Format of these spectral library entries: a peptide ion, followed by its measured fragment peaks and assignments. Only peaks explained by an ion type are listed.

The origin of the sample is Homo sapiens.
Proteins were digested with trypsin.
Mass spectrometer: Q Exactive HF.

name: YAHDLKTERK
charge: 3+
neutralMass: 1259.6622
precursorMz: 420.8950
msms:
  110.072: 47  # imm. H
  129.102: 59  # y1-H2O+
  130.086: 6  # y1-NH3+
  136.076: 100  # imm. Y
  147.113: 12  # y1+
  181.108: 13  # int(AH-CO)
  207.113: 20  # a2+
  209.103: 26  # int(AH)
  253.093: 34  # int(HD)
  324.130: 15  # int(AHD)
  331.206: 3  # y5++
  342.864: 5  # y8+++
  354.163: 3  # b3-H2O+
  387.745: 6  # y6++
  432.253: 6  # y3+
  445.261: 3  # y7++
  487.193: 13  # b4+
  504.786: 5  # y8-H2O++
  513.788: 28  # y8++
  533.307: 35  # y4+
  549.310: 6  # y9++
  661.400: 13  # y5+
  774.482: 15  # y6+
  889.508: 14  # y7+
Probability: 0.99